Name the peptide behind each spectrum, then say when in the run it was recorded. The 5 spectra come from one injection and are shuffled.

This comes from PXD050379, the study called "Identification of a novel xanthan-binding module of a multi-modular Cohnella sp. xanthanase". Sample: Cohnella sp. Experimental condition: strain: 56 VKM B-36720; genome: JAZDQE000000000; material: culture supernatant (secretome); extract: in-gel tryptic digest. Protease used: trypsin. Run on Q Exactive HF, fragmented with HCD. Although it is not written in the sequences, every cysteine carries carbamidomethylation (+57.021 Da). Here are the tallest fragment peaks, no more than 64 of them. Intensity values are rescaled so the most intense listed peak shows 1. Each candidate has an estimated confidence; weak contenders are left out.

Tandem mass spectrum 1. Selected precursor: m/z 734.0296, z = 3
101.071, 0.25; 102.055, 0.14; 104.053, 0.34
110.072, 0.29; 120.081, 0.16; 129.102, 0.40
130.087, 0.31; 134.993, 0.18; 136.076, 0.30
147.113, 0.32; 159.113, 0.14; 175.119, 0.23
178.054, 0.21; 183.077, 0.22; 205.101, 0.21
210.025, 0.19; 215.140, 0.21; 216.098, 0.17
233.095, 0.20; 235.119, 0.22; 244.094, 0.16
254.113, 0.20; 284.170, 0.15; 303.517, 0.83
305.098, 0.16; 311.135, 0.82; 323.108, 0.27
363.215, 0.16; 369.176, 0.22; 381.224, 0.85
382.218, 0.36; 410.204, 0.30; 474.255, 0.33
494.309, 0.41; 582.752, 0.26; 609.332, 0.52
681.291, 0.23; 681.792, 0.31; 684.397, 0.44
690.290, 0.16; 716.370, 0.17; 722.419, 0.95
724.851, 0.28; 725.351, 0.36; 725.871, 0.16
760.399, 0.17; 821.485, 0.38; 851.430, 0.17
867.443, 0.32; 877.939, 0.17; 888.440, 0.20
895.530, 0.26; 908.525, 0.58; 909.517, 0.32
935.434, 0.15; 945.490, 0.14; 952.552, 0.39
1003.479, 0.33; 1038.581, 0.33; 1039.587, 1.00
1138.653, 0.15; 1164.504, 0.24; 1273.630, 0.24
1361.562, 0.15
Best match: MTTIHSYTNDQSVLDLPHK - 0.99
Identified fragments: 101.071 [imm Q] | 104.053 [imm M] | 110.072 [imm H] | 129.102 [y1-H2O] | 130.087 [y1-NH3] | 136.076 [imm Y] | 147.113 [y1] | 205.101 [a2] | 233.095 [b2] | 284.170 [y2] | 363.215 [y3-H2O] | 381.224 [y3] | 494.309 [y4] | 582.752 [b10++] | 609.332 [y5] | 681.291 [b12-H2O++] | 681.792 [b12-NH3++] | 690.290 [b12++] | 722.419 [y6] | 821.485 [y7] | 908.525 [y8] | 935.434 [b8] | 1164.504 [b10] | 1361.562 [b12-H2O]
tR = 48.3 min

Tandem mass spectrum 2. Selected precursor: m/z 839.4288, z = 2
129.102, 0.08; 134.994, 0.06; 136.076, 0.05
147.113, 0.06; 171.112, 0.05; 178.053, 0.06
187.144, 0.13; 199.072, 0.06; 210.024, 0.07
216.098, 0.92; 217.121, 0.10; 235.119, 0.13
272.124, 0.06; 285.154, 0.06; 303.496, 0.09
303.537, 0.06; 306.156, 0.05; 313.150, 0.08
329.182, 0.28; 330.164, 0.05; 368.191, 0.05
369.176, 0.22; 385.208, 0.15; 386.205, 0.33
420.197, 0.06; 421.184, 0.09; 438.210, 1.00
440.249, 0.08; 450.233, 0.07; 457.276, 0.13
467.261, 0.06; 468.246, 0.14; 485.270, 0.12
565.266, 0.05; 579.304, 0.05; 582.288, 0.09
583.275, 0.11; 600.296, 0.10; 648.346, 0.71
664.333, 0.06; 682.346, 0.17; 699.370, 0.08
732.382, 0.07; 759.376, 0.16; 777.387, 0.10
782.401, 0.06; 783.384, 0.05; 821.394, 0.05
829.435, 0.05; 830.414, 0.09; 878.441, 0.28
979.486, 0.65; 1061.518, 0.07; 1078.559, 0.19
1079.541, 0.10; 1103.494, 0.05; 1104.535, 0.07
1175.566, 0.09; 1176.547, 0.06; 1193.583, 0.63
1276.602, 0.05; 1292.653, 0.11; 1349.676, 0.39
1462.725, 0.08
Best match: TNLGVDVTTEPLPHAN - 0.99
Identified fragments: 171.112 [int LG] | 199.072 [b2-NH3] | 216.098 [b2] | 235.119 [int PH] | 272.124 [int GVD] | 285.154 [int NLG] | 306.156 [int PHA] | 329.182 [b3] | 368.191 [b4-H2O] | 369.176 [b4-NH3] | 385.208 [int LGVD] | 386.205 [b4] | 420.197 [y4-H2O] | 421.184 [y4-NH3] | 438.210 [y4] | 457.276 [a5] | 467.261 [b5-H2O] | 468.246 [b5-NH3] | 485.270 [b5] | 582.288 [b6-H2O] | 583.275 [b6-NH3] | 600.296 [b6] | 648.346 [y6] | 682.346 [b7-NH3] | 699.370 [b7] | 759.376 [y7-H2O] | 777.387 [y7] | 782.401 [b8-H2O] | 783.384 [b8-NH3] | 830.414 [prec-H2O++] | 878.441 [y8] | 979.486 [y9] | 1061.518 [y10-NH3] | 1078.559 [y10] | 1175.566 [y11-H2O] | 1176.547 [y11-NH3] | 1193.583 [y11] | 1292.653 [y12] | 1349.676 [y13]
tR = 47.7 min

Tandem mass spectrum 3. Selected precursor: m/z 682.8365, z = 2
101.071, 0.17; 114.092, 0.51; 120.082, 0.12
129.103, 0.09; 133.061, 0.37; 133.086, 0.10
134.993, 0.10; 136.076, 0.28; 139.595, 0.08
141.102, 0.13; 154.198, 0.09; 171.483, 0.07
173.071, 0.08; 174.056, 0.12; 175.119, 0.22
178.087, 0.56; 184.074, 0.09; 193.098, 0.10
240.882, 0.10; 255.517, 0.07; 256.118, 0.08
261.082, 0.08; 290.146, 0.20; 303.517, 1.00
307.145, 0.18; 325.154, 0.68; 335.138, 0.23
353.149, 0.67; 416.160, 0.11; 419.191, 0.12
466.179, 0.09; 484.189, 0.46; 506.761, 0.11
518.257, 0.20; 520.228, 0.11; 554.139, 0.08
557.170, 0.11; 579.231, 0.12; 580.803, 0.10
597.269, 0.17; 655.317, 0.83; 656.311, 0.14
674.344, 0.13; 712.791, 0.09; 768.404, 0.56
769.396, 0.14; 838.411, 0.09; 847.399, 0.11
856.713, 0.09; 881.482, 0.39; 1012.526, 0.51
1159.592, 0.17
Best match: (ac)-YFMLLHVEDR - 0.85
Identified fragments: 120.082 [imm F] | 136.076 [imm Y] | 175.119 [y1] | 178.087 [a1] | 290.146 [y2] | 325.154 [a2] | 335.138 [b2-H2O] | 353.149 [b2] | 419.191 [y3] | 466.179 [b3-H2O] | 484.189 [b3] | 506.761 [y8++] | 518.257 [y4] | 597.269 [b4] | 655.317 [y5] | 768.404 [y6] | 881.482 [y7] | 1012.526 [y8] | 1159.592 [y9]
tR = 63.0 min

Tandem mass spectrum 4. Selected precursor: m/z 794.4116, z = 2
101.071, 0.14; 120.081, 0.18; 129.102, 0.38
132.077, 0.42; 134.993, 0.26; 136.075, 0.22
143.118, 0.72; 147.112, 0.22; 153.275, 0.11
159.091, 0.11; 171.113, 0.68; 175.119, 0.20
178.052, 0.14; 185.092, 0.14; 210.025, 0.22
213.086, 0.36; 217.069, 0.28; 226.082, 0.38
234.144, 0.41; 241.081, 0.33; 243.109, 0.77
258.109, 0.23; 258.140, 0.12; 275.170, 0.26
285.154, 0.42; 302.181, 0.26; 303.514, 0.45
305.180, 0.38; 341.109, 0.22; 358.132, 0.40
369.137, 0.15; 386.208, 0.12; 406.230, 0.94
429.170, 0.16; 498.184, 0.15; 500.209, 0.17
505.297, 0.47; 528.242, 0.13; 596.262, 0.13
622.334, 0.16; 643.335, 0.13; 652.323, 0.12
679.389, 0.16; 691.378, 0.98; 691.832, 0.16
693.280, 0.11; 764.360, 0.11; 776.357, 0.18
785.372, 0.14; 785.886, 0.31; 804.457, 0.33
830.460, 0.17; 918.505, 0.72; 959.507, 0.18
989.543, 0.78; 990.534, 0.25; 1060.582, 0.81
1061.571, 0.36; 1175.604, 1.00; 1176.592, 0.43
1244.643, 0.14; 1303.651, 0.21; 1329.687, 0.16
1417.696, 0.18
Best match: AVNQDAANVWLTASK - 0.99
Identified fragments: 101.071 [imm Q] | 129.102 [y1-H2O] | 143.118 [a2] | 147.112 [y1] | 159.091 [imm W] | 171.113 [b2] | 234.144 [y2] | 243.109 [int NQ] | 258.109 [int DAA] | 285.154 [b3] | 305.180 [y3] | 358.132 [int NQD] | 406.230 [y4] | 429.170 [int NQDA] | 528.242 [b5] | 643.335 [y12-H2O++] | 652.323 [y12++] | 785.886 [prec-NH3++] | 804.457 [y7] | 918.505 [y8] | 989.543 [y9] | 1060.582 [y10] | 1175.604 [y11] | 1303.651 [y12] | 1417.696 [y13]
tR = 47.6 min

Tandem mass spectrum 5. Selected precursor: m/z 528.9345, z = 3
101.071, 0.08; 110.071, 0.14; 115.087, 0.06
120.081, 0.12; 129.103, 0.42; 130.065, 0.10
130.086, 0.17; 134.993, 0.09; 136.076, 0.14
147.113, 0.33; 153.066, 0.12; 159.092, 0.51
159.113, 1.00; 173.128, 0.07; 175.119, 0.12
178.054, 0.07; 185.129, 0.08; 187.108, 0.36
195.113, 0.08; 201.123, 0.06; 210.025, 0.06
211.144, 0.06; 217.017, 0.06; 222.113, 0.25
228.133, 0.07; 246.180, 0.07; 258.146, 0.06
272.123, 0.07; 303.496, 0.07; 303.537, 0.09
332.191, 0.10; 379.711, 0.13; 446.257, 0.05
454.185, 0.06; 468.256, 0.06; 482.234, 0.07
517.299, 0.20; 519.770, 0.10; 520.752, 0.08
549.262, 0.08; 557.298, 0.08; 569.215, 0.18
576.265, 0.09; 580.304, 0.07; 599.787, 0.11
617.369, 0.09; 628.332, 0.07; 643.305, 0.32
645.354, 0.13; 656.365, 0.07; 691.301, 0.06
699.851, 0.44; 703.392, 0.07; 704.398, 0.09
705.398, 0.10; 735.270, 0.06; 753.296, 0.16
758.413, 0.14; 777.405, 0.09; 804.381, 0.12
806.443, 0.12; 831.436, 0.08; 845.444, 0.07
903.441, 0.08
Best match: SVISTGHVLDEN(deam)GQK - 0.95
Identified fragments: 101.071 [imm Q] | 110.071 [imm H] | 129.103 [y1-H2O] | 130.086 [y1-NH3] | 147.113 [y1] | 159.113 [a2] | 187.108 [b2] | 258.146 [y2-NH3] | 332.191 [y3] | 520.752 [y9++] | 549.262 [y10++] | 576.265 [y5] | 599.787 [y11++] | 643.305 [y12++] | 691.301 [y6] | 699.851 [y13++] | 804.381 [y7] | 903.441 [y8]
tR = 37.7 min